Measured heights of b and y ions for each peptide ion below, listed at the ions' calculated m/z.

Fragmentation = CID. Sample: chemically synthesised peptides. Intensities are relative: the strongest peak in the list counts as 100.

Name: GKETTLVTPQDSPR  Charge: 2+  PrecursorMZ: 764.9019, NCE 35
272.172	2	y(2)
315.166	3	b(3)
359.204	20	y(3)
365.211	1	b(7)++
416.214	4	b(4)
450.233	1	y(8)++
464.261	2	b(9)++
474.231	3	y(4)
517.262	7	b(5)
528.290	1	b(10)++
557.299	1	y(10)++
602.289	3	y(5)
607.822	1	y(11)++
629.320	2	b(12)++
630.346	23	b(6)
672.344	2	y(12)++
677.846	1	b(13)++
699.342	66	y(6)
729.414	50	b(7)
800.390	100	y(7)
830.462	33	b(8)
899.458	72	y(8)
927.515	1	b(9)
1012.542	30	y(9)
1055.573	2	b(10)
1113.590	14	y(10)
1170.600	25	b(11)
1214.638	11	y(11)
1257.632	2	b(12)
1343.680	7	y(12)
1354.685	1	b(13)

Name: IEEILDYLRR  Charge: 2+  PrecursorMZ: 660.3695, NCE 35
243.134	16	b(2)
331.220	2	y(2)
361.701	2	y(5)++
372.177	30	b(3)
418.243	5	y(6)++
444.304	2	y(3)
474.785	35	y(7)++
485.261	15	b(4)
539.306	78	y(8)++
573.314	2	b(9)++
598.345	4	b(5)
603.828	10	y(9)++
607.367	100	y(4)
713.372	15	b(6)
722.394	9	y(5)
835.478	7	y(6)
876.435	2	b(7)
948.562	1	y(7)
989.519	1	b(8)
1077.605	2	y(8)
1145.620	26	b(9)
1206.648	1	y(9)

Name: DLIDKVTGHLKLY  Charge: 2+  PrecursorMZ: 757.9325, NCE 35
229.118	4	b(2)
295.165	3	y(2)
342.202	4	b(3)
393.224	1	b(7)++
416.240	1	y(7)++
423.260	9	y(3)
457.229	6	b(4)
490.264	10	b(9)++
529.821	9	y(9)++
536.344	7	y(4)
546.806	10	b(10)++
585.324	4	b(5)
587.335	7	y(10)++
610.854	49	b(11)++
643.877	15	y(11)++
667.396	100	b(12)++
673.403	5	y(5)
684.393	15	b(6)
700.419	16	y(12)++
730.425	15	y(6)
785.440	7	b(7)
831.472	16	y(7)
842.462	4	b(8)
930.541	15	y(8)
979.521	17	b(9)
1058.636	10	y(9)
1092.605	25	b(10)
1173.663	11	y(10)
1220.700	6	b(11)
1286.747	2	y(11)
1333.784	1	b(12)

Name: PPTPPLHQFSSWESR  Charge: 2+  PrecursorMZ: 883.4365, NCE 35
262.151	3	y(2)
296.160	3	b(3)
391.194	2	y(3)
393.213	1	b(4)
434.737	1	b(8)++
490.266	1	b(5)
508.272	1	b(9)++
513.736	1	y(8)++
577.273	2	y(4)
582.265	3	y(9)++
595.304	1	b(11)++
603.350	2	b(6)
638.807	1	y(10)++
664.305	2	y(5)
687.333	7	y(11)++
688.343	1	b(12)++
735.860	100	y(12)++
740.409	4	b(7)
751.337	5	y(6)
752.865	2	b(13)++
786.384	21	y(13)++
796.381	1	b(14)++
834.910	8	y(14)++
868.468	3	b(8)
898.405	7	y(7)
1015.536	2	b(9)
1026.464	10	y(8)
1102.568	1	b(10)
1163.523	12	y(9)
1189.600	1	b(11)
1276.607	4	y(10)
1373.660	9	y(11)
1375.679	1	b(12)
1470.712	18	y(12)
1504.722	8	b(13)
1571.760	3	y(13)
1591.754	1	b(14)
1668.813	1	y(14)